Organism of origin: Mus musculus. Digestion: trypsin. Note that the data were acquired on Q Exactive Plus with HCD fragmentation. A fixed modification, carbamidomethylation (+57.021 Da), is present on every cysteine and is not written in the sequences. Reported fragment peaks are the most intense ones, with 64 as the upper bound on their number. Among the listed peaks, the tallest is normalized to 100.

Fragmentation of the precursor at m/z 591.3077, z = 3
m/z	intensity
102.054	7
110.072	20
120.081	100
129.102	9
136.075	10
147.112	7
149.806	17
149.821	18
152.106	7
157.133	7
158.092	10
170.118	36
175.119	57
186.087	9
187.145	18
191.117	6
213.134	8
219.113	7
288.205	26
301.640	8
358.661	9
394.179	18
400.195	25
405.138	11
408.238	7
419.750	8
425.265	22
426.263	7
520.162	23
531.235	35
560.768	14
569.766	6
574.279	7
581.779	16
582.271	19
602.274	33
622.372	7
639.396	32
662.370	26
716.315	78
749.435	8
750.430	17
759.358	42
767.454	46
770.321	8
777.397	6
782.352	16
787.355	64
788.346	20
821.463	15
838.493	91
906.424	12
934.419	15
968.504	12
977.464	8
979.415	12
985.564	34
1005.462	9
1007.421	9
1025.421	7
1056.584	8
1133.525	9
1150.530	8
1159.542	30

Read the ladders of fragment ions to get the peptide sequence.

With a charge of 3+, the precursor at m/z 591.3077 amounts to 1770.901 Da as a neutral molecule.

In the y series, reading runs from the C-terminus and begins at water plus a proton (19.018):
y1 175.119: +156.101 = R
y2 288.205: +113.086 = L/I
y3 425.265: +137.060 = H
y 639.396: +214.131 = a gap that may be L/I + T (this step gives no order)
y 767.454: +128.058 = Q
y 838.493: +71.039 = A
y 985.564: +147.071 = F
y 1056.584: +71.020 = A
Whole peptide (MH+) minus the last y ion: 715.32 = a gap that this step does not resolve

From a start of one proton (1.007), the b ions read from the N-terminal end:
b 400.195: +399.188 = a gap that this step does not resolve
b 531.235: +131.040 = M
b 602.274: +71.039 = A
b 716.315: +114.041 = N
b 787.355: +71.040 = A
b 934.419: +147.064 = F
b 1005.462: +71.043 = A
b 1133.525: +128.063 = Q

Reading, N- to C-terminus: [gap 399.188]MANAFAQ[gap 214.131]HLR (unresolved stretches are given as masses). L is written for L/I.

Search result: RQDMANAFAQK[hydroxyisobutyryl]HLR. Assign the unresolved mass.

RQD weighs 399.187, for the gap of 399.188.
K[hydroxyisobutyryl] weighs 214.132, for the gap of 214.131.
Total: 1770.895 Da calculated, 1770.901 Da from the precursor.

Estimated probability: 0.90
Peak annotations: {"110.072": "H immonium", "120.081": "F immonium", "158.092": "y1-NH3", "175.119": "y1", "186.087": "internal-AN", "191.117": "internal-AF-CO", "213.134": "y3²⁺", "219.113": "internal-AF", "288.205": "y2", "301.640": "b5²⁺", "358.661": "b6²⁺", "394.179": "b7²⁺", "400.195": "b3", "408.238": "y3-NH3", "419.750": "y6²⁺", "425.265": "y3", "531.235": "b4", "574.279": "a5", "602.274": "b5", "622.372": "y4-NH3", "639.396": "y4", "716.315": "b6", "750.430": "y5-NH3", "759.358": "a7", "767.454": "y5", "770.321": "b7-NH3", "787.355": "b7", "821.463": "y6-NH3", "838.493": "y6", "906.424": "a8", "934.419": "b8", "977.464": "a9", "985.564": "y7", "1005.462": "b9", "1056.584": "y8", "1133.525": "b10"}